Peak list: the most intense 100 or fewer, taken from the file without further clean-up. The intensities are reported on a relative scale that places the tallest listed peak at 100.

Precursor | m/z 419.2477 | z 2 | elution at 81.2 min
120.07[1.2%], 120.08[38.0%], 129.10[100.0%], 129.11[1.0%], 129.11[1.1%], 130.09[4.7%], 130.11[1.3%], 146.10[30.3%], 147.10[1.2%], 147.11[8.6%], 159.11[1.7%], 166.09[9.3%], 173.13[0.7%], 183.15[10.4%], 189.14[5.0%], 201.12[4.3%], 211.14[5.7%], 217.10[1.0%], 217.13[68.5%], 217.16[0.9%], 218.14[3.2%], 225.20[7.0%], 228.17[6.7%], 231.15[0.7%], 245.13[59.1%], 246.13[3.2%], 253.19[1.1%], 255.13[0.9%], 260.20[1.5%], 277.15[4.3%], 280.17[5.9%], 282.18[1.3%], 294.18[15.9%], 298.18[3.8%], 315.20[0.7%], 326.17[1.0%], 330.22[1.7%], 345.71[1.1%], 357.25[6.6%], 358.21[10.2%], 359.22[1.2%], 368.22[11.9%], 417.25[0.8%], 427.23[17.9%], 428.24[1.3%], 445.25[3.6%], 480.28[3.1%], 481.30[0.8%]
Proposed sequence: [Delta:H(2)C(2)]-FALSVKF
Assignment confidence: 90%
Modifications: an acetaldehyde adduct on the N-terminus
Monoisotopic mass: 836.4796 Da
Explained intensity: 60%
Measured neutral mass: 836.481 Da
Stretches of unproven order: F1-A2
Ions assigned: 120.08: Imm-F, 146.10: a1, 147.10: a1 13C, 166.09: y1, 173.13: int LS-CO, 201.12: int LS, 217.13: a2, 218.14: a2 13C, 228.17: int VK, 245.13: b2, 246.13: b2 13C, 277.15: y2-NH3, 294.18: y2, 315.20: int SVK, 330.22: a3, 358.21: b3, 359.22: b3 13C, 417.25: a4, 427.23: b4-H2O, 428.24: b4-H2O 13C, 445.25: b4, 480.28: y4

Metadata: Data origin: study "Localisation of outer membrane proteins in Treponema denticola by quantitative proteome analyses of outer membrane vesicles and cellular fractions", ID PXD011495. Sample: Treponema denticola ATCC 35405. Label-free proteomics of Treponema denticola outer membrane vesicles and cellular fractions to localise outer membrane proteins and lipoproteins. Whole cell samples are compared with other fractions across replicates. Recorded for this sample: strain: ATCC 35405. Protein cleavage by trypsin. The mass spectrometer used was Q Exactive, with HCD as the fragmentation method.